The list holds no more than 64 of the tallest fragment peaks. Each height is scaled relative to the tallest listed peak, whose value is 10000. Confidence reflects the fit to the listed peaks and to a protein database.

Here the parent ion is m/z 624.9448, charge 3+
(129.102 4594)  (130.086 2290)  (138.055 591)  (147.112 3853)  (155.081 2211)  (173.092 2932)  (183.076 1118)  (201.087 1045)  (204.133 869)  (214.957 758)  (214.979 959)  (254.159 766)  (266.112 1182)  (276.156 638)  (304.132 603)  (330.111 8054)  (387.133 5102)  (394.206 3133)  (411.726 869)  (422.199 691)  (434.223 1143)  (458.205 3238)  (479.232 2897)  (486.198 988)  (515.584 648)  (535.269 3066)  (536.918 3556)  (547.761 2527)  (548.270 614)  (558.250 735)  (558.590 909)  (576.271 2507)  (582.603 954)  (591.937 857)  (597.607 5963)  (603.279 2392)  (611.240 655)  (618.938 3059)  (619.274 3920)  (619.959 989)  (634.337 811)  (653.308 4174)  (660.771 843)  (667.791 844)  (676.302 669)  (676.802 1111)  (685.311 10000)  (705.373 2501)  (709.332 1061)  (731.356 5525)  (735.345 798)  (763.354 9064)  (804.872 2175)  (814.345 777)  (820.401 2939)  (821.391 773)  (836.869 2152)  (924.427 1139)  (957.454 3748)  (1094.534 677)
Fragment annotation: 147.112 y1 | 276.156 y2 | 434.223 y4 | 535.269 y5 | 634.337 y6 | 705.373 y7 | 820.401 y8 | 957.454 y9 | 479.232 y9++ | 547.761 y10++ | 685.311 y12++ | 763.354 y14++ | 836.869 y15++ | 558.250 y15+++ | 201.087 b2 | 129.102 y1-H2O | 130.086 y1-NH3 | 603.279 y11-NH3++ | 653.308 y12-CH4SO++ | 676.302 y12-H2O++ | 676.802 y12-NH3++ | 731.356 y14-CH4SO++ | 804.872 y15-CH4SO++ | 183.076 b2-H2O | 330.111 b3-H2O | 387.133 b4-H2O | 486.198 b5-H2O | 611.240 b11-H2O++ | 660.771 b12-H2O++ | 173.092 a2 | 618.938 prec-H2O+++ | 619.274 prec-NH3+++ | 304.132 internal M(+15.99)GV | 558.590 y15+++ isotope
Top candidate: EAM(+15.99)GVM(+15.99)QHHDAVTGTEK, confident
Intensity explained: 72% | Backbone bonds with an ion: 12 of 16 | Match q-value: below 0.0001 | Observed mass: 1871.813 Da | Residues whose order the peaks leave open: E1-A2, G4-V5, M6-Q7, G14-T15

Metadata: Sample source (organism): Nasonia vitripennis. The digest was prepared with trypsin. The experiment used Q Exactive HF as its mass spectrometer.